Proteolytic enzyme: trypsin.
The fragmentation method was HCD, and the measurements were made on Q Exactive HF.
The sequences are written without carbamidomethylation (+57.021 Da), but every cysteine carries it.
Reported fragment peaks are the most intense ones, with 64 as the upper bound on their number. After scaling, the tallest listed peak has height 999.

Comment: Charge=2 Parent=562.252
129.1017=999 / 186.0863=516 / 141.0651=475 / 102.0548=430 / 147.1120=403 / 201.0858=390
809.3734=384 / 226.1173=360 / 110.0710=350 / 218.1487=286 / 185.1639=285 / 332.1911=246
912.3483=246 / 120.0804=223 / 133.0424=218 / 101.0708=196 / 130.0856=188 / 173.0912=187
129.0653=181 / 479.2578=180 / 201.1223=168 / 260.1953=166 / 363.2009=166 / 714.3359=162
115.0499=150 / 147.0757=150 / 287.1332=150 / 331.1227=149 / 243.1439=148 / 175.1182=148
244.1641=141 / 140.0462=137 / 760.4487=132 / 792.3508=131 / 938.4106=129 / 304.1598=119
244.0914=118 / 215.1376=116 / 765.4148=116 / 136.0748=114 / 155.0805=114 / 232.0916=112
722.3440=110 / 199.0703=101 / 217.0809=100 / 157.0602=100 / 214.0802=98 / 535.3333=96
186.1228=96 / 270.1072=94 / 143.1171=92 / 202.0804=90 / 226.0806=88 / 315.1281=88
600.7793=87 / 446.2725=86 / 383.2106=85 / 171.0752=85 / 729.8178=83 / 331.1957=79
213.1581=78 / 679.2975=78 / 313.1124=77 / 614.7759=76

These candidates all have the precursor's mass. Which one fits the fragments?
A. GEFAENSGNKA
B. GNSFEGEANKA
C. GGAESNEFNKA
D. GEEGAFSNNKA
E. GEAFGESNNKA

Pick C, GGAESNEFNKA.

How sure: very high
Peak assignments:
* 186.0863 = b(3)
* 102.0548 = immonium E
* 809.3734 = y(7)
* 218.1487 = y(2)
* 332.1911 = y(3)
* 120.0804 = immonium F
* 479.2578 = y(4)
* 201.1223 = y(2)-NH3
* 115.0499 = b(2)
* 287.1332 = a(4)
* 331.1227 = int ESN
* 792.3508 = y(7)-NH3
* 938.4106 = y(8)
* 722.3440 = y(6)
* 315.1281 = b(4)
* 313.1124 = int ESN-H2O